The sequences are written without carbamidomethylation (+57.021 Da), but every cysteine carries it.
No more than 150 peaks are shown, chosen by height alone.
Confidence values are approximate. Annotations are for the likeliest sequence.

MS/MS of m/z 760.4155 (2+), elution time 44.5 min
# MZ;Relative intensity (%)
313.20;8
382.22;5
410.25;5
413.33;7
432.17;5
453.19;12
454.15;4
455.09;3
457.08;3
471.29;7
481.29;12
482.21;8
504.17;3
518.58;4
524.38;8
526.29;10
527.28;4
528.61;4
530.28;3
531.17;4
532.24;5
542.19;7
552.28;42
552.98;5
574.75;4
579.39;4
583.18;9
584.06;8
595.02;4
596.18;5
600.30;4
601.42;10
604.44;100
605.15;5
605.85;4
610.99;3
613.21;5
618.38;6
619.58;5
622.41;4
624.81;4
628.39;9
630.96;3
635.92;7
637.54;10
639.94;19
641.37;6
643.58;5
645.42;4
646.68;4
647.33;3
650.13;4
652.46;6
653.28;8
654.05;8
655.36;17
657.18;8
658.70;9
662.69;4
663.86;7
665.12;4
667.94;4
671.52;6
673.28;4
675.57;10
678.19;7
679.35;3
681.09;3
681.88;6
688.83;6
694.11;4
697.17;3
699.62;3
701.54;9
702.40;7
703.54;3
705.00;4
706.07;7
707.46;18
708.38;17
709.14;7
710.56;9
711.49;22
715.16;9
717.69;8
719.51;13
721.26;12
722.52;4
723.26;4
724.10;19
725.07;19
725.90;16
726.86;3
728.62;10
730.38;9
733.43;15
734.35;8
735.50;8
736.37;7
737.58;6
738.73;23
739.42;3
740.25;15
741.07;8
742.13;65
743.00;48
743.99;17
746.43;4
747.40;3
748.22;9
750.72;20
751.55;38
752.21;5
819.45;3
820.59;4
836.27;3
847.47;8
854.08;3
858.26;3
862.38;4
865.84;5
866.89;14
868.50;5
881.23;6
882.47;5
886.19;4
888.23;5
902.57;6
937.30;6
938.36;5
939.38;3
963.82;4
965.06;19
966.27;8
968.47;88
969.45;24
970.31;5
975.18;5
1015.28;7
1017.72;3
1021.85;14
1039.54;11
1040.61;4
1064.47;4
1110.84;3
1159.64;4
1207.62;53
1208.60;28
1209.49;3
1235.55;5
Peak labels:
432.17 y4
968.47 y10
1039.54 y11 +A
1207.62 y13 +PA
604.44 y13 2+
639.94 y14 2+ +A
675.57 y15 2+ +A
313.20 b4
410.25 b5 +P
481.29 b6 +A
552.28 b7 +A
1159.64 b14
382.22 a5
453.19 a6
524.38 a7
751.55 precursor-H2O 2+
969.45 y10 iso1
1040.61 y11 iso1
1208.60 y13 iso1
Best candidate: AVAAPAAPSPLAAAGER, probability 0.99
PTMs: none
Calculated mass: 1518.8154 Da
Error: +0.7 ppm
Share of listed intensity explained: 32%
Cleavages seen: 8 of 16
Cleavage: one end was not made by the enzyme
Residues the ladder does not order: A1-V2, P8-A13, G15-R17

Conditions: Digestion: trypsin. Method used for fragmentation: CID. Fragments were measured at unit resolution, so match them within 0.5 m/z.